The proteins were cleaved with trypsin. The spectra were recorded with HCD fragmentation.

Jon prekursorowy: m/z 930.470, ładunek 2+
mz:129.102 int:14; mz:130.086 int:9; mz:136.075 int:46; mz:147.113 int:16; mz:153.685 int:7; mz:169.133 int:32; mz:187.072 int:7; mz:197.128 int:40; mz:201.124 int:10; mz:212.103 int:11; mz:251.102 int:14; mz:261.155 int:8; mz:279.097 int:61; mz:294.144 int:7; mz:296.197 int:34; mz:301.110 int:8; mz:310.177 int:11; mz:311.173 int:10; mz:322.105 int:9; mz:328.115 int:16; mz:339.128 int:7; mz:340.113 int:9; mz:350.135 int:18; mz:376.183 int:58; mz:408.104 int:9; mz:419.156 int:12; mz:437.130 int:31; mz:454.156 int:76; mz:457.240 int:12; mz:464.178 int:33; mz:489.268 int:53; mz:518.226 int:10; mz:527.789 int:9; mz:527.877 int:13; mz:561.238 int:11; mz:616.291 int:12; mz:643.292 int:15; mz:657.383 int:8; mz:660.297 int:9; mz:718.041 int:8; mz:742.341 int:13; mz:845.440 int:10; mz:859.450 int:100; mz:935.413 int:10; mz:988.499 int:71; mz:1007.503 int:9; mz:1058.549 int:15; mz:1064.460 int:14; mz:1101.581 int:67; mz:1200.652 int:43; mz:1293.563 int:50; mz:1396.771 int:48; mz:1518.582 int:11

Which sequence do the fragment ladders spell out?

The precursor's neutral mass is 1858.925 Da, given m/z 930.470 and charge 2+.

From a start of water plus a proton (19.018), the y ions read from the C-terminal end:
y1 147.113: +128.095 = K
y 261.155: +114.042 = perhaps N, or G + G
y 376.183: +115.028 = perhaps D
y 489.268: +113.085 = L/I
y 859.450: +370.182 = a gap (residues unknown)
y 988.499: +129.049 = E
y 1101.581: +113.082 = L/I
y 1200.652: +99.071 = V
y 1396.771: +196.119 = a mass that would fit P + V
Difference between MH+ and the last y ion: 463.16 = a gap (residues unknown)

b series, read from the N-terminus, starting from a proton (1.007):
b2 279.097: +278.090 = a mass that would fit D + Y, or F + M, or M + M(+15.99)
b3 350.135: +71.038 = A
b4 464.178: +114.043 = N
b5 561.238: +97.060 = P
b6 660.297: +99.059 = V

Result: {278.090}ANPVVLE{370.182}L{115.028}{114.042}K, incomplete where a mass is shown. Each L may be isoleucine.

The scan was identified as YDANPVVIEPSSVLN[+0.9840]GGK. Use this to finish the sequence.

YD weighs 278.090, for the gap of 278.090.
PSSV weighs 370.185, for the gap of 370.182.
N[+0.9840] weighs 115.027, for the gap of 115.028.
GG weighs 114.043, for the gap of 114.042.
Total: 1858.931 Da calculated, 1858.925 Da from the precursor.

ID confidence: confident
Annotated peaks:
* 859.450 = y9
* 988.499 = y10
* 1101.581 = y11
* 279.097 = b2
* 376.183 = y4
* 489.268 = y5
* 1396.771 = y14
* 136.075 = immonium Y
* 1200.652 = y12
* 197.128 = int PV
* 296.197 = int PVV
* 464.178 = b4
* 169.133 = int PV-CO
* 350.135 = b3
* 147.113 = y1
* 129.102 = y1-H2O
* 251.102 = a2
* 742.341 = b7-NH3
* 212.103 = int NP
* 561.238 = b5
* 311.173 = int NPV
* 660.297 = b6
* 130.086 = y1-NH3
* 261.155 = y3
* 187.072 = int DA